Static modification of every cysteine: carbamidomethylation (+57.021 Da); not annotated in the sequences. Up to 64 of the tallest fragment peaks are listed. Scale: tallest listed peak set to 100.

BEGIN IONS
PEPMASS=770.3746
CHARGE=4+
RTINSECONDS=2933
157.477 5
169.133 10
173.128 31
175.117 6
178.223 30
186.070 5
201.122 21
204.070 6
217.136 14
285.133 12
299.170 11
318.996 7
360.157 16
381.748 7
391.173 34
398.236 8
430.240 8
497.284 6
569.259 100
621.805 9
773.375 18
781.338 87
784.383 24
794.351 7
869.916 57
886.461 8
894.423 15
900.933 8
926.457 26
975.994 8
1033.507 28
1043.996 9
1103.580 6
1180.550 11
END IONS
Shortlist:
- SLLGQVMTSRPCPVCGGVGEVIPDPCHR (confidence 60%)
Peaks accounted for:
y4	569.259
y6	781.338
y6(2+)	391.173
a2	173.128
b2	201.122
y7	894.423
y4(2+)	285.133
internal LGQ	299.170
b17(2+)	900.933
internal LGQV	398.236
y1	175.117

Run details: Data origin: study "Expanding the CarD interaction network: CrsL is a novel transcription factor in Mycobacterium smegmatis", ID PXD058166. The sample material stems from Mycolicibacterium smegmatis. Sample conditions: material: cells; genotype: CarD-FLAG; treatment: anhydrotetracycline induction; dose: 1 ng/mL anhydrotetracycline; time: stationary phase (24 h); medium: Middlebrook 7H9 with 0.2% glycerol and 0.05% Tween 80; extract: anti-FLAG immunoprecipitation eluate. The proteins underwent trypsin digestion. MS/MS on Orbitrap Fusion Lumos, fragmentation by HCD.